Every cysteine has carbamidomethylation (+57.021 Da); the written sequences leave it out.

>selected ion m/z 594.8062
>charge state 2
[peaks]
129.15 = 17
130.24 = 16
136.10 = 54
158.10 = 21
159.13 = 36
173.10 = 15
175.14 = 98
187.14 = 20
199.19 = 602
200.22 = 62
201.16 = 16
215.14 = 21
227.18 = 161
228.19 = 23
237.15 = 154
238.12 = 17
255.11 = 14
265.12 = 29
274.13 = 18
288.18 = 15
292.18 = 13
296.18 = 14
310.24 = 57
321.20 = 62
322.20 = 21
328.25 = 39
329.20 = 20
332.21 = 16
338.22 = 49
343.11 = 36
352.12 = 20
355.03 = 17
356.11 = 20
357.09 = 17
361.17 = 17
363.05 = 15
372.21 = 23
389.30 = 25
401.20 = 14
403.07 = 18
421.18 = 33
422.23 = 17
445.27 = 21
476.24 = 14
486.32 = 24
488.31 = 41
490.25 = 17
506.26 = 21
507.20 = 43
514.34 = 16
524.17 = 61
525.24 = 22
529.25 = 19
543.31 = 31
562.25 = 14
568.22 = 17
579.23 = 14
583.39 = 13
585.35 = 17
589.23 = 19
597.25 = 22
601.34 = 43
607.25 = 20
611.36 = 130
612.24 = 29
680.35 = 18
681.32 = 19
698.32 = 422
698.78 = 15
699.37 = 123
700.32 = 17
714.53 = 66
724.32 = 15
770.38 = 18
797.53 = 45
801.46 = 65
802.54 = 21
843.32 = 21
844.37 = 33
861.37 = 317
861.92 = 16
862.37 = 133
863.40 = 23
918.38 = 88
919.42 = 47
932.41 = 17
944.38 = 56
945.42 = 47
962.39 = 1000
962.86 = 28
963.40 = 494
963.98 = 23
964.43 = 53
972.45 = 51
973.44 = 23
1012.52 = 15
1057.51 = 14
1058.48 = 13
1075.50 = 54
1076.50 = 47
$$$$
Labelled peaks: 962.39 (y7); 199.19 (a2); 698.32 (y5); 861.37 (y6); 227.18 (b2); 611.36 (y4); 175.14 (y1); 321.20 (y2-NH3); 524.17 (y3); 310.24 (b3-H2O); 944.38 (y7-H2O); 136.10 (Imm-Y); 1075.50 (y8); 338.22 (y2); 507.20 (y3-NH3); 328.25 (b3); 159.13 (Imm-W); 844.37 (y6-NH3); 612.24 (y4 isotope); 525.24 (y3 isotope); 843.32 (y6-H2O); 506.26 (y3-H2O); 158.10 (y1-NH3)
Best candidate: LITYSSWYR
Estimated confidence: 99%
Modifications: none; Molecular formula: C57H81N13O15; Calculated monoisotopic mass: 1187.5975 Da; Explained intensity: 56%; Backbone bonds with an ion: 8 of 8; Species: Trichodesmium erythraeum; Residues the ladder does not order: none

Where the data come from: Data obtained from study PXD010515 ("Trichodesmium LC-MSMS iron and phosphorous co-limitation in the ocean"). This one is from Trichodesmium erythraeum IMS101. Recorded for this sample: strain: IMS101. Cleavage enzyme: trypsin. Acquisition was done on Orbitrap Fusion. Fragment m/z values are accurate only to about 0.5.